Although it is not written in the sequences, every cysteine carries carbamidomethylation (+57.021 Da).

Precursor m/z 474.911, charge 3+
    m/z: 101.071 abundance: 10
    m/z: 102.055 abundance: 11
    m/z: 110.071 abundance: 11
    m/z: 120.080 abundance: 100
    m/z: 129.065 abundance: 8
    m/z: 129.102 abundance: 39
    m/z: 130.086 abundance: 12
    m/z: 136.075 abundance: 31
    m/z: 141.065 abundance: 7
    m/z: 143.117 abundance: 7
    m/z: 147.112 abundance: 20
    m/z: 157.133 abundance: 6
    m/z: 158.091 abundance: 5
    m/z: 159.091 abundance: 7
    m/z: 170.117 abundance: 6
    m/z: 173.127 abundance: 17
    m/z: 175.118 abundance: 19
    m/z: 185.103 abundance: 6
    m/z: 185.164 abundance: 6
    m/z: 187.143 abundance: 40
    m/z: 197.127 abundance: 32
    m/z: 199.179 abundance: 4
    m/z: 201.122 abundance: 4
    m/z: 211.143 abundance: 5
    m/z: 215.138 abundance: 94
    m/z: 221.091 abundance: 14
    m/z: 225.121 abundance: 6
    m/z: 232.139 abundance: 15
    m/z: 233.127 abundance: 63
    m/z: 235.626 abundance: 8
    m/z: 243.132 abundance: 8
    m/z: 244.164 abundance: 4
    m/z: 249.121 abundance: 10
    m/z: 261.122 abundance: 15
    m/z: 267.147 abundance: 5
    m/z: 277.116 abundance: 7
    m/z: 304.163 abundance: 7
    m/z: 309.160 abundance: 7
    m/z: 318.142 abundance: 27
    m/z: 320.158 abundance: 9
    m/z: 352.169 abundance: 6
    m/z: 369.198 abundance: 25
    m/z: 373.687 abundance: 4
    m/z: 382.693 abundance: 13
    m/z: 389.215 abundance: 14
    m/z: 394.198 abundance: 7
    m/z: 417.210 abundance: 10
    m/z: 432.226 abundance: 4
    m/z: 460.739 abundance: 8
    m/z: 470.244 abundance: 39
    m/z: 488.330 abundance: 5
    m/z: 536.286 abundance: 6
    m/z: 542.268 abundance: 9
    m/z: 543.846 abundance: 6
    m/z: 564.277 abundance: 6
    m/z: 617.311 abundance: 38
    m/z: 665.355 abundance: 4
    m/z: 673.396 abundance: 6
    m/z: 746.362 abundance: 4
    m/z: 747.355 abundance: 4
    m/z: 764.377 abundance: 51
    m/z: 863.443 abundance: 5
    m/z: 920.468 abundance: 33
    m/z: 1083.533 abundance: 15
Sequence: ELPYGVFFTHGR (very high)
Cleavages seen: 10 of 11 | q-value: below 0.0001 | Source protein: Uncharacterized protein (PTTT1_LOCUS54474, A0A8J9SI47) | Protein positions: 540-551 | Protein's organism: Phaeodactylum tricornutum | Neutral mass: 1421.711 Da
Labelled peaks: y1 at 175.118 | y2 at 232.139 | y3 at 369.198 | y3++ at 185.103 | y4 at 470.244 | y4++ at 235.626 | y5 at 617.311 | y5++ at 309.160 | y6 at 764.377 | y6++ at 382.693 | y7 at 863.443 | y7++ at 432.226 | y8 at 920.468 | y8++ at 460.739 | y9 at 1083.533 | y9++ at 542.268 | y10+++ at 394.198 | b2 at 243.132 | y1-NH3 at 158.091 | y3-NH3 at 352.169 | y6-H2O at 746.362 | y6-NH3 at 747.355 | y6-H2O++ at 373.687 | b2-H2O at 225.121 | a1 at 102.055 | a2 at 215.138 | internal-LP at 211.143 | internal-YG at 221.091 | internal-PY-CO at 233.127 | internal-FT at 249.121 | internal-PY at 261.122 | internal-GVF at 304.163 | internal-PYG at 318.142 | internal-YGV at 320.158 | internal-PYGV at 417.210 | internal-PYGVF at 564.277 | imm. H at 110.071 | imm. F at 120.080 | imm. Y at 136.075

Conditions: This one is from Phaeodactylum tricornutum. The sample: material: cells. Digestion: trypsin. MS instrument: Q Exactive Plus.